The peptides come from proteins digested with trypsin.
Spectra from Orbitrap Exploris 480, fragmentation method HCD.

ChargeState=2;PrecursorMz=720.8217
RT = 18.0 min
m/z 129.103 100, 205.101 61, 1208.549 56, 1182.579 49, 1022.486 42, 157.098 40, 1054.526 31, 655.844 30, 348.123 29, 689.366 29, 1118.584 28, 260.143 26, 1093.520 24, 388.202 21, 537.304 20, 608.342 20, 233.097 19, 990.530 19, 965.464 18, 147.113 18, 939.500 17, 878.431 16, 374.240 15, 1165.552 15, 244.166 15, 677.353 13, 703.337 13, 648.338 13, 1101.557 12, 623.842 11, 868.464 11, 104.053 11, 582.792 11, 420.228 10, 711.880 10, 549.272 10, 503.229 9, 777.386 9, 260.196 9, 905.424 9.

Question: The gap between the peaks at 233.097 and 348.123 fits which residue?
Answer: They sit 115.026 apart, and that matches aspartate (D) (residue mass 115.027).

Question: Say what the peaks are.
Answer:
y1	147.113
y4	420.228
y5	549.272
y6	648.338
y7	777.386
y8	878.431
y9	965.464
y10	1022.486
y11	1093.520
y12	1208.549
b2	233.097
b3	348.123
y1-H2O	129.103
y10-NH3^2	503.229
a2	205.101
imm(M)	104.053

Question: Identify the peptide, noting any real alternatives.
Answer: TMDAGSTEVEMAAK
Assignment confidence: 0.99
Looks chimeric with: MKQDAM[Oxidation]LAYNLK (2+), giving b2 260.143, y2 260.196, y3 374.240, b3 388.202, y4 537.304, y5 608.342, y7 868.464, b8 905.424, y8 939.500, y9 1054.526, y10 1182.579